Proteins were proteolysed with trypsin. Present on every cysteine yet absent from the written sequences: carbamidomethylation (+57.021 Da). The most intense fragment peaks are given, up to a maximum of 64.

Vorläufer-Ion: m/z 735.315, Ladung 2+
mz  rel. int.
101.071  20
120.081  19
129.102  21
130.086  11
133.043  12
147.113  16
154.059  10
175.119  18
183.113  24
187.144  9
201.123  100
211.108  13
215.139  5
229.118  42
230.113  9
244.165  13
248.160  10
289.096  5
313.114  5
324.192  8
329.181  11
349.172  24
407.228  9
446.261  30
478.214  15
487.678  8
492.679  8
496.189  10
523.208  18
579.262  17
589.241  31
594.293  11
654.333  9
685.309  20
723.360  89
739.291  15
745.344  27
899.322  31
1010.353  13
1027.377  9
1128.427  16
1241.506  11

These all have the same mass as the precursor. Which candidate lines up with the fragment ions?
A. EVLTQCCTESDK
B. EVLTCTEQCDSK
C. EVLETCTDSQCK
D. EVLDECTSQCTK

The answer is A, EVLTQCCTESDK.

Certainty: firm
Interpreted peaks: {"147.113": "y1", "349.172": "y3", "478.214": "y4", "579.262": "y5", "739.291": "y6", "899.322": "y7", "1027.377": "y8", "1128.427": "y9", "1241.506": "y10", "229.118": "b2", "129.102": "y1-18", "130.086": "y1-17", "1010.353": "y8-17", "211.108": "b2-18", "324.192": "b3-18", "201.123": "a2", "187.144": "int. LT-28", "215.139": "int. LT", "230.113": "int. TQ", "289.096": "int. QC", "101.071": "immonium Q", "133.043": "immonium C(cam)"}